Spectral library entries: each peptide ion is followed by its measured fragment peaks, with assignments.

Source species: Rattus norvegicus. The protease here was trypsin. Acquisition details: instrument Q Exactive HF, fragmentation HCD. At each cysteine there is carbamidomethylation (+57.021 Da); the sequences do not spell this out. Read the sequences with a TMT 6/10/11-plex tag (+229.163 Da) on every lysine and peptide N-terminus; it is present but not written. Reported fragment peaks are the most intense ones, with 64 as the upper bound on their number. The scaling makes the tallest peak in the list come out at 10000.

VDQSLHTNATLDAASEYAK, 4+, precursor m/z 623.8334
x=102.055 intensity=1302 assignment=E immonium
x=110.072 intensity=4344 assignment=H immonium
x=120.081 intensity=1046
x=136.076 intensity=5480 assignment=Y immonium
x=159.092 intensity=5154
x=175.119 intensity=5064
x=230.171 intensity=7284 assignment=intact tag
x=248.181 intensity=1887
x=304.161 intensity=1189
x=317.203 intensity=1842
x=343.255 intensity=1211
x=376.276 intensity=10000 assignment=y1
x=430.288 intensity=1242 assignment=y2-NH3
x=444.266 intensity=1083 assignment=b2
x=447.314 intensity=6065 assignment=y2
x=467.226 intensity=7288
x=489.362 intensity=2316
x=530.805 intensity=1107
x=545.312 intensity=4261
x=562.345 intensity=826
x=566.294 intensity=3023
x=568.198 intensity=1230
x=588.431 intensity=5431
x=598.319 intensity=2080 assignment=b9²⁺
x=610.378 intensity=4025 assignment=y3
x=615.381 intensity=3481
x=639.836 intensity=2764 assignment=b10-H2O²⁺
x=642.360 intensity=1042
x=648.844 intensity=1401 assignment=b10²⁺
x=660.342 intensity=5863
x=664.378 intensity=1460
x=702.401 intensity=1678
x=703.458 intensity=4794
x=739.423 intensity=820 assignment=y4
x=744.413 intensity=1256
x=749.720 intensity=933
x=754.394 intensity=979 assignment=b12-NH3²⁺
x=759.411 intensity=2018
x=762.897 intensity=5941 assignment=b12²⁺
x=772.444 intensity=1137 assignment=b5
x=782.060 intensity=1271
x=787.723 intensity=1254
x=788.060 intensity=5668
x=798.415 intensity=2181 assignment=b13²⁺
x=805.435 intensity=892
x=818.484 intensity=1926
x=826.451 intensity=1144 assignment=y5
x=828.958 intensity=805
x=840.763 intensity=1062
x=856.930 intensity=870
x=857.924 intensity=1049
x=868.444 intensity=979 assignment=b15-H2O²⁺
x=872.491 intensity=2101
x=888.509 intensity=1312
x=897.494 intensity=883 assignment=y6
x=897.984 intensity=1402
x=904.494 intensity=1279
x=931.571 intensity=1250
x=1018.604 intensity=1780
x=1074.579 intensity=959
x=1088.649 intensity=964
x=1089.639 intensity=3329
x=1090.640 intensity=6553
x=1094.632 intensity=1049
Chance of being right: 0.99